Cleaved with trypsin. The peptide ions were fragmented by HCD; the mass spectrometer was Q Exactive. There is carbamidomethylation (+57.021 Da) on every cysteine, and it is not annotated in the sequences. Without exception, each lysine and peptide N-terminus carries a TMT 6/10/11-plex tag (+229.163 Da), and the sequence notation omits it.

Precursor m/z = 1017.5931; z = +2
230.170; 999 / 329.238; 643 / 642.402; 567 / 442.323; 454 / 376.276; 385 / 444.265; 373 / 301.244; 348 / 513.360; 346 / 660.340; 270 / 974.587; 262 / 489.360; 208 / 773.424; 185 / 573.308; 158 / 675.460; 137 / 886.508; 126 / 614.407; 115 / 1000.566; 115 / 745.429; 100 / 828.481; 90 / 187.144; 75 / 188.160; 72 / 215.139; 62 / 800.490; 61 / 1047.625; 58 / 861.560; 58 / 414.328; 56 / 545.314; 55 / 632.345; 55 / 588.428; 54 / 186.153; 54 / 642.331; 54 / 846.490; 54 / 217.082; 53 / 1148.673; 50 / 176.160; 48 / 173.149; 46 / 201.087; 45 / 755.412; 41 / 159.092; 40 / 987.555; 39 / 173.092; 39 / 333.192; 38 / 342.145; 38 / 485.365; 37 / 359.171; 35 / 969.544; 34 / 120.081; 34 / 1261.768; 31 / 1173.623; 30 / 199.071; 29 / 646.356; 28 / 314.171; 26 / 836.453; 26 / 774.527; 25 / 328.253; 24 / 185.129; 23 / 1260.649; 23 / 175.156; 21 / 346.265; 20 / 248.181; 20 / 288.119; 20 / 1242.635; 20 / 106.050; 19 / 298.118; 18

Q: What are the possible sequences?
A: VDQ[Deamidated]SILTGESVSVIK
Certainty: 99%

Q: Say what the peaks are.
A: [(187.144, "internal-LT-CO"), (199.071, "internal-Q[Deamidated]S-H2O"), (215.139, "internal-LT"), (217.082, "internal-Q[Deamidated]S"), (230.170, "tag ion"), (288.119, "internal-TGE"), (301.244, "a1"), (329.238, "b1"), (376.276, "y1"), (444.265, "b2"), (489.360, "y2"), (545.314, "a3"), (573.308, "b3"), (588.428, "y3"), (632.345, "a4"), (642.331, "b4-H2O"), (660.340, "b4"), (675.460, "y4"), (745.429, "a5"), (755.412, "b5-H2O"), (773.424, "b5"), (774.527, "y5"), (861.560, "y6"), (886.508, "b6"), (969.544, "b7-H2O"), (987.555, "b7"), (1047.625, "y8"), (1148.673, "y9"), (1173.623, "b9"), (1242.635, "b10-H2O"), (1260.649, "b10")]

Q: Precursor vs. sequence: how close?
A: The calculated m/z equals 1017.5904; accordingly, the error equals +2.7 ppm.

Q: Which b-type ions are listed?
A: b1, b2, b3, b4, b5, b6, b7, b9 and b10.

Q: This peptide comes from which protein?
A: Sarcoplasmic/endoplasmic reticulum calcium ATPase 1 (Atp2a1, Q8R429), residues 175 to 189 (shared; other genes: 1).